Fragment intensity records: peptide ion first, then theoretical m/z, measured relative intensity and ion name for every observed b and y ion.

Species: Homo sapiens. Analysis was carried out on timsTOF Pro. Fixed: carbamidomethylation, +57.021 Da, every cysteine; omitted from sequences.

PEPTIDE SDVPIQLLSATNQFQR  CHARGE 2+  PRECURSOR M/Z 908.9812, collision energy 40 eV
399.187 598 b_4
450.246 681 y_3
512.271 545 b_5
578.305 242 y_4
640.330 477 b_6
692.347 613 y_5
753.414 250 b_7
793.395 431 y_6
864.432 242 y_7
866.498 295 b_8
951.464 530 y_8
953.530 83 b_9
1064.548 204 y_9
1177.632 492 y_10
1305.691 999 y_11
1514.785 522 b_14

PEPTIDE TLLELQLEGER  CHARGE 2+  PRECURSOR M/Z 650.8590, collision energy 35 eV
215.139 620 b_2
328.223 474 b_3
490.226 689 y_4
570.350 551 b_5
603.310 921 y_5
731.368 999 y_6
844.452 680 y_7
973.495 577 y_8
1086.579 551 y_9

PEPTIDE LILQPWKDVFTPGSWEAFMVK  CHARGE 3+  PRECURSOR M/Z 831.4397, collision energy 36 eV
468.318 488 b_4
524.290 503 y_4
576.281 859 y_10(2+)
595.327 185 y_5
626.805 333 y_11(2+)
724.370 303 y_6
751.450 355 b_6
910.449 348 y_7
994.572 377 b_8
997.481 259 y_8
1054.503 252 y_9
1077.030 999 y_18(2+)
1151.555 81 y_10
1252.603 363 y_11

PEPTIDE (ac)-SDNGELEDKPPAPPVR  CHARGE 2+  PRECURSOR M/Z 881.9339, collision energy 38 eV
416.141 999 b_4
468.293 629 y_4
545.184 831 b_5
636.383 595 y_6
658.268 595 b_6
733.436 920 y_7
787.310 651 b_7
861.531 887 y_8
976.557 831 y_9
1030.432 618 b_9
1295.575 584 b_12

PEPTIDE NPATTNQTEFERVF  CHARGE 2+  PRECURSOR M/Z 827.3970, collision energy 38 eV
384.188 814 b_4
421.256 974 y_3
485.235 999 b_5
550.298 839 y_4
599.278 938 b_6
697.367 715 y_5
727.337 777 b_7
826.409 382 y_6
828.385 851 b_8
927.457 703 y_7
957.427 666 b_9
1169.559 136 y_9
1270.606 691 y_10
1371.654 814 y_11
1442.691 123 y_12

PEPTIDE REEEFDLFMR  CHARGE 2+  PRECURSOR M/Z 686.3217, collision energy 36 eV
415.194 321 b_3
544.236 432 b_4
566.312 771 y_4
681.339 746 y_5
691.305 314 b_5
806.332 999 b_6
828.407 271 y_6
919.416 364 b_7
957.450 542 y_7
1066.484 635 b_8
1197.525 438 b_9
1215.535 432 y_9

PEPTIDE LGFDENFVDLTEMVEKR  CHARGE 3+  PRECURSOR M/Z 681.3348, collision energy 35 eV
432.257 543 y_3
503.273 479 y_8(2+)
531.325 583 y_4
662.365 450 y_5
740.877 191 y_12(2+)
791.408 745 y_6
823.362 502 b_7
892.456 277 y_7
922.430 681 b_8
964.957 999 y_16(2+)
1005.540 214 y_8
1037.457 289 b_9
1120.567 254 y_9
1219.635 347 y_10

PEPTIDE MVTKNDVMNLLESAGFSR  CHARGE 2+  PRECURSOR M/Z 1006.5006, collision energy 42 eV
460.259 999 b_4
466.241 534 y_4
574.302 693 b_5
689.329 636 b_6
753.353 227 y_7
788.397 874 b_7
866.437 375 y_8
979.521 965 y_9
1224.604 670 y_11
1438.699 511 y_13

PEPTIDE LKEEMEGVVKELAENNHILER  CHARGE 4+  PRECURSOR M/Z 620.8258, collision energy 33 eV
334.198 858 y_5(2+)
530.330 528 y_4
548.281 698 y_9(2+)
604.823 688 y_10(2+)
636.829 858 b_11(2+)
667.389 782 y_5
669.344 330 y_11(2+)
733.392 528 y_12(2+)
760.355 509 b_6
781.432 94 y_6
782.926 622 y_13(2+)
860.971 999 y_15(2+)
895.474 519 y_7
916.444 104 b_8
1024.517 631 y_8
1095.554 679 y_9

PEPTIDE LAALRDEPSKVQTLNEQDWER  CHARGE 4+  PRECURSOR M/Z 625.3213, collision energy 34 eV
303.138 999 y_4(2+)
605.268 589 y_4
733.326 743 y_5
769.420 470 b_7
862.369 615 y_6
976.412 760 y_7
1190.544 196 y_9
1318.602 248 y_10

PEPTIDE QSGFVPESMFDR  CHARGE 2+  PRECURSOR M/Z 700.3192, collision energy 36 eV
273.119 424 b_3
420.188 390 b_4
519.256 322 b_5
655.287 855 y_5
784.329 157 y_6
881.382 999 y_7
980.451 322 y_8
1127.519 342 y_9
1184.541 280 y_10
1271.573 349 y_11